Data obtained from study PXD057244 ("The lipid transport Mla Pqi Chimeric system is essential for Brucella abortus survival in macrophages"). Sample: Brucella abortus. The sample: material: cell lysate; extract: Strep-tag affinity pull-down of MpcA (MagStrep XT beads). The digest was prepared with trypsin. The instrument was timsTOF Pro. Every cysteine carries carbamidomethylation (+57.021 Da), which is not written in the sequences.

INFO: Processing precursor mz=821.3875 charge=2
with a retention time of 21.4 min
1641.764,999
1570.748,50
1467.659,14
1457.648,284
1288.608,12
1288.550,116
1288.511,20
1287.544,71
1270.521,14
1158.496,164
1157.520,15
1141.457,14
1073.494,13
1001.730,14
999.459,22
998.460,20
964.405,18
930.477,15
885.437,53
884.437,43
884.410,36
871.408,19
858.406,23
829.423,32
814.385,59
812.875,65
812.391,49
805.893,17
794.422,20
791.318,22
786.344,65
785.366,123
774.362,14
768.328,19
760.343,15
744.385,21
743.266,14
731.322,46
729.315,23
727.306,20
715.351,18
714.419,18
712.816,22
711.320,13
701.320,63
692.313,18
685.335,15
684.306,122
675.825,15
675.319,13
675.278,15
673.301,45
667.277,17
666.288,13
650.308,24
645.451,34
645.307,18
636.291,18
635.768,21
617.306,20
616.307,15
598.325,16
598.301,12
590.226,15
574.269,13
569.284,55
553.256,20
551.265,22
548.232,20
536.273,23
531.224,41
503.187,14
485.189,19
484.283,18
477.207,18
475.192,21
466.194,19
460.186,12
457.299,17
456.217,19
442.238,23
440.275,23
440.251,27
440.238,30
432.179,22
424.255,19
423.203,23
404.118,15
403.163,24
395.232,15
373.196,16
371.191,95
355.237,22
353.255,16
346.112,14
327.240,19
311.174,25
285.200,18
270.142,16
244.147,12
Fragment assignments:
m/z 440.238: y3
m/z 569.284: y4
m/z 684.306: y5
m/z 785.366: y6
m/z 884.410: y7
m/z 998.460: y8
m/z 1158.496: y9
m/z 1287.544: y10
m/z 1457.648: y12
m/z 729.315: y12(2+)
m/z 1570.748: y13
m/z 355.237: b4
m/z 484.283: b5
m/z 1073.494: b10
m/z 1467.659: b13
m/z 423.203: y3-17
m/z 551.265: y4-18
m/z 666.288: y5-18
m/z 667.277: y5-17
m/z 768.328: y6-17
m/z 1141.457: y9-17
m/z 1270.521: y10-17
m/z 635.768: y10-17(2+)
m/z 692.313: y11-17(2+)
m/z 327.240: a4
m/z 812.391: parent-18(2+)
m/z 812.875: parent-17(2+)
m/z 1641.764: parent
m/z 403.163: int. LEC
m/z 460.186: int. GLEC
m/z 999.459: y8 13C
Peptide matches:
1. AIGLECNVTDEQHR (99%)
PTMs: only the fixed ones | Calculated mass: 1640.7577 Da | Precursor error: +1.7 ppm | Protein: 7-alpha-hydroxysteroid dehydrogenase (BruAb1_1604, Q57BQ7) | Position in protein: 62-75